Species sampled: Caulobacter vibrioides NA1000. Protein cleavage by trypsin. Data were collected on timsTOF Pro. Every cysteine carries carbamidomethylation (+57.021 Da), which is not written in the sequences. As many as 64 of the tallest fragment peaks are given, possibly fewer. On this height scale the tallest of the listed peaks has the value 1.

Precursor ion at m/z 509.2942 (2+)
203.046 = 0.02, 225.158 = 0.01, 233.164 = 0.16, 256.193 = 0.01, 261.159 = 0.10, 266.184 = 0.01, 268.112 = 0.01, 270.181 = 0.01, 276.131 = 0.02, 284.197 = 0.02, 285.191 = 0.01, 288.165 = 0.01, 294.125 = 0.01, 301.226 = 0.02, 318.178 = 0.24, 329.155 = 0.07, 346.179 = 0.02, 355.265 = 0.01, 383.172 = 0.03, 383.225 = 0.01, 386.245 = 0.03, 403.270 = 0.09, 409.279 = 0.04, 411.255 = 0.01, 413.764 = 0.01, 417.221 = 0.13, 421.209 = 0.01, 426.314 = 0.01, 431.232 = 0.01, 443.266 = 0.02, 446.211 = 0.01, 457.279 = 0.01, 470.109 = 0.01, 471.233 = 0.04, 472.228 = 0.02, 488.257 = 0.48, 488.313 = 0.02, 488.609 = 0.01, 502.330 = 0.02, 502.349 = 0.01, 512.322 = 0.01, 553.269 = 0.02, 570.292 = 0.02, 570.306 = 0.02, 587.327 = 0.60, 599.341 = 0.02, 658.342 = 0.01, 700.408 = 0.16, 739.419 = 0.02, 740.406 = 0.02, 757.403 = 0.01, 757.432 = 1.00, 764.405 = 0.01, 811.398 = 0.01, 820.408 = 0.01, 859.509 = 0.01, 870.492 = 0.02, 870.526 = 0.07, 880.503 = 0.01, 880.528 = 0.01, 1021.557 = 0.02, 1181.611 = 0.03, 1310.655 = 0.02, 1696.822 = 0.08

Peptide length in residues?
10 residues.

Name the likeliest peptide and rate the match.
FLGLVAANGR
Match probability: 99%

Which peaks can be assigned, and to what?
{"a2": 233.16, "b2": 261.16, "internal GLV": 270.18, "internal LGL": 284.20, "b3": 318.18, "y3-NH3": 329.16, "y3": 346.18, "y4": 417.22, "y5-NH3": 471.23, "y5": 488.26, "b5-H2O": 512.32, "y6-NH3": 570.31, "y6": 587.33, "y7": 700.41, "y8-NH3": 740.41, "y8": 757.43, "y9": 870.53}

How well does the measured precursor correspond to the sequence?
theoretical_mz=509.2956; error=-2.8 ppm.